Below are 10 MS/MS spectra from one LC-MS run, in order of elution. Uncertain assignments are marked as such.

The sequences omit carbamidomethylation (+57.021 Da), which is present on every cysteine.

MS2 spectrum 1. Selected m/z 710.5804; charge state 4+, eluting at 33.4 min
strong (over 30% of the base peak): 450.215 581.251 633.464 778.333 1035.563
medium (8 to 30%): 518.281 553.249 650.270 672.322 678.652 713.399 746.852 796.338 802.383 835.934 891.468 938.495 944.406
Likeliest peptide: HSPQMSQFQSLTHQS[Phospho]PPQQNVQPK, 0.65; else HSPQMSQFQS[Phospho]LTHQSPPQQNVQPK, 0.15; else HSPQMSQFQSLT[Phospho]HQSPPQQNVQPK, 0.05
Peaks accounted for, assuming the first:
ion	m/z
b_4	450.215
y_9(2+)	518.281
b_5	581.251
b_6-H2O	650.270
y_6	713.399
b_7-H2O	778.333
b_7	796.338
y_15-H3PO4(2+)	835.934
y_8	938.495
y_9	1035.563

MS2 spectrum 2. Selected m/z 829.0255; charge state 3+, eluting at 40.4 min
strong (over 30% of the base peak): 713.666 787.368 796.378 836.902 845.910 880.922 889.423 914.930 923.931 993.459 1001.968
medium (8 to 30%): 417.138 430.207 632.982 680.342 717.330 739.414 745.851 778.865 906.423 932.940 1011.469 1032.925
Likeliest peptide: PGQFIHTNWTGHGGTVSSSSY[Phospho]NA, 0.65; else PGQFIHTNWTGHGGTVSSSS[Phospho]YNA, 0.10; else PGQFIHTNWTGHGGTVSSS[Phospho]SYNA, 0.05
Peaks accounted for, assuming the first:
ion	m/z
b_4	430.207
b_6	680.342
b_13(2+)	717.330
b_14(2+)	745.851
b_15-H2O(2+)	787.368
b_15(2+)	796.378
b_16-H2O(2+)	836.902
b_16(2+)	845.910
b_17-NH3(2+)	880.922
b_17(2+)	889.423
b_18-H2O(2+)	923.931
b_18(2+)	932.940
b_20-NH3(2+)	1011.469

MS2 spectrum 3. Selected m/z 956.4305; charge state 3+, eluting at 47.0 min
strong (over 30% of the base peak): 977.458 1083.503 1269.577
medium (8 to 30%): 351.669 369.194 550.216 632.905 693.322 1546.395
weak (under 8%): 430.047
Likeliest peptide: HSTPHAAFQPNS[Phospho]QIGEEMSQNSFIK selected as M+2, 0.55
Peaks accounted for:
ion	m/z
b_7(2+)	351.669
b_13-H3PO4(2+)	693.322
b_9	977.458
y_9	1083.503
y_11	1269.577

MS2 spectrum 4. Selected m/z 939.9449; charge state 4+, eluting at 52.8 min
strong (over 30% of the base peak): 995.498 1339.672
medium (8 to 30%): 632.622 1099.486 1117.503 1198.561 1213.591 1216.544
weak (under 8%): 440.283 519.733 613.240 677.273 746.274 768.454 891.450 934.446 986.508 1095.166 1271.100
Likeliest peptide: SDLEADDVKGSVPLSSS[Phospho]PPATHFPDETEITNPVPK, 0.35; else SDLEADDVKGSVPLS[Phospho]SSPPATHFPDETEITNPVPK, 0.10; else SDLEADDVKGSVPLSS[Phospho]SPPATHFPDETEITNPVPK, 0.05
Peaks accounted for, assuming the first:
ion	m/z
y_4	440.283
b_6-H2O	613.240
b_7	746.274
y_7	768.454
y_18-H2O(2+)	986.508
y_18(2+)	995.498
b_11-H2O	1099.486
b_11	1117.503
b_12-H2O	1198.561
y_22-H2O(2+)	1213.591
y_23(2+)	1271.100
y_12	1339.672

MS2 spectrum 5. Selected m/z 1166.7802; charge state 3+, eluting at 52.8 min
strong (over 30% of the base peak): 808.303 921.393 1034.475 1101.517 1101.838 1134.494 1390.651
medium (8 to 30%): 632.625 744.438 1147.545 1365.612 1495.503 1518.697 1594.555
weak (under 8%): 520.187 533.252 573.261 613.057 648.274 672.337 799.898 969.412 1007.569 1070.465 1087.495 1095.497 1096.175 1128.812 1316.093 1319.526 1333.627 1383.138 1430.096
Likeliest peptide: DGYET[Phospho]DHQDYCEVCQQGGEIILCDTCPR, 0.80; else DGYETDHQDY[Phospho]CEVCQQGGEIILCDTCPR, 0.05
Peaks accounted for, assuming the first:
ion	m/z
y_4	533.252
y_5	648.274
y_6	808.303
y_7	921.393
y_8	1034.475
y_9	1147.545
y_11	1333.627
y_12	1390.651
b_12-H3PO4	1495.503
y_13	1518.697
b_13-H3PO4	1594.555

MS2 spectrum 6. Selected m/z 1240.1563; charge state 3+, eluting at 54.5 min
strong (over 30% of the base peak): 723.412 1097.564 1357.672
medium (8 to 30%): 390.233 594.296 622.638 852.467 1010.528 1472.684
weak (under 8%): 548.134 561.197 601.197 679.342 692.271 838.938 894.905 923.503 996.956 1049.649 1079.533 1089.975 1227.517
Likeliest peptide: QGSGS[Phospho]S[Phospho]QPMEVQEGYGFGSGDDPYSSAEPHVSGVK selected as M+1, 0.15; else QGS[Phospho]GSS[Phospho]QPMEVQEGYGFGSGDDPYSSAEPHVSGVK selected as M+1, 0.15; else QGS[Phospho]GS[Phospho]SQPMEVQEGYGFGSGDDPYSSAEPHVSGVK selected as M+1, 0.15; else Q[Deamidated]GS[Phospho]GS[Phospho]SQPMEVQEGYGFGSGDDPYSSAEPHVSGVK, 0.05
Peaks accounted for, assuming the first:
ion	m/z
y_4	390.233
y_13(2+)	679.342
y_7	723.412
y_8	852.467
y_18(2+)	894.905
y_9	923.503
y_20(2+)	996.956
y_10	1010.528
y_11-H2O	1079.533
y_11	1097.564
y_13	1357.672
y_14	1472.684

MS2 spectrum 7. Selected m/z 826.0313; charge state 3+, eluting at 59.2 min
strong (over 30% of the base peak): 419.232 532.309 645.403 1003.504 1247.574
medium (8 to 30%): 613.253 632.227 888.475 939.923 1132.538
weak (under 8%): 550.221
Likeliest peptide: S[Phospho]QLSFAEDISADEDDQILSQGK, 0.40; else SQLS[Phospho]FAEDISADEDDQILSQGK, 0.35; else SQLSFAEDIS[Phospho]ADEDDQILSQGK, 0.15
Peaks accounted for, assuming the first:
ion	m/z
y_4	419.232
y_5	532.309
y_6	645.403
y_8	888.475
y_9	1003.504
y_10	1132.538
y_11	1247.574

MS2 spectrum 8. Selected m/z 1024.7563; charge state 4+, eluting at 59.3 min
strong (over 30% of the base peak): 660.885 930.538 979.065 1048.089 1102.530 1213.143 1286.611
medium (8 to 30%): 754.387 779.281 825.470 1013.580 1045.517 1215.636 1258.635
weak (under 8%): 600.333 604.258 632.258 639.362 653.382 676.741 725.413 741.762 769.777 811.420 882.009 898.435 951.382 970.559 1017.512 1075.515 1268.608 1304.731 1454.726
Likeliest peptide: RGPLSQN[Deamidated]GS[Phospho]FGPSPVSGGECSPPLTVEPPVRPLSATLNR, 0.70; else RGPLSQNGSFGPSPVSGGECS[Phospho]PPLTVEPPVRPLSATLNR selected as M+1, 0.15
Peaks accounted for, assuming the first:
ion	m/z
b_6	639.362
y_12(2+)	660.885
y_13(2+)	725.413
b_7	754.387
b_8	811.420
y_15(2+)	825.470
y_16(2+)	882.009
y_17(2+)	930.538
y_18-NH3(2+)	970.559
y_18(2+)	979.065
y_19-H2O(2+)	1013.580
y_23-NH3(2+)	1215.636
y_24-H2O(2+)	1258.635
b_13-H3PO4	1268.608

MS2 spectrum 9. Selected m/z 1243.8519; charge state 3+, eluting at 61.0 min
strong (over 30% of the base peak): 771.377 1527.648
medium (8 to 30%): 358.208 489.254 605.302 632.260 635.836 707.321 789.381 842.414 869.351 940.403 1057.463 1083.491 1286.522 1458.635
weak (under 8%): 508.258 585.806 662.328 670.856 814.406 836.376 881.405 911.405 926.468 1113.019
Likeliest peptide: ALHGEATNSMASDNQPEGMIS[Phospho]ESLDN[Deamidated]LESMMPNK, 0.35; else ALHGEATNSMASDNQPEGMISES[Phospho]LDNLESMMPNK selected as M+1, 0.30; else ALHGEATNSMASDNQPEGMIS[Phospho]ESLDNLESMMPNK selected as M+1, 0.20
Peaks accounted for, assuming the first:
ion	m/z
y_3	358.208
y_4	489.254
b_5	508.258
b_7-H2O	662.328
y_6	707.321
y_7	836.376
b_9	881.405
y_16-H3PO4(2+)	911.405
b_11	1083.491
b_15	1527.648

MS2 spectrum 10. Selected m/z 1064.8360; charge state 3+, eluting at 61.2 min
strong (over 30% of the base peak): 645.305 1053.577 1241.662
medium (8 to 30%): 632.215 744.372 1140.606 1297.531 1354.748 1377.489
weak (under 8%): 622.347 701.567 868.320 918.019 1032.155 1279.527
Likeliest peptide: QEKADTQDEWT[Phospho]PGTAVLTSPVLVPGCPSK selected as M+1, 0.40; else QEKADT[Phospho]QDEWTPGTAVLTSPVLVPGCPSK selected as M+1, 0.10; else QEKADTQDEWTPGT[Phospho]AVLTSPVLVPGCPSK selected as M+1, 0.05
Peaks accounted for, assuming the first:
ion	m/z
y_6	645.305
y_7	744.372
y_10	1053.577
y_11	1140.606
y_12	1241.662
y_13	1354.748

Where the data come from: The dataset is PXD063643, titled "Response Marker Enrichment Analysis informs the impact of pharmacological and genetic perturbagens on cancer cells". Organism: Homo sapiens. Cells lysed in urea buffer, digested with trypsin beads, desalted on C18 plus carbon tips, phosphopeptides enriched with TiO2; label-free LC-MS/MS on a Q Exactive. Sample conditions: strain: HL-60; material: acute myeloid leukaemia cell line cells; health: acute myeloid leukaemia; treatment: cytarabine; dose: 2 µM; time: 6 h; extract: phosphopeptide enrichment (TiO2). Proteolytic enzyme: trypsin. The instrument in this experiment was Q Exactive.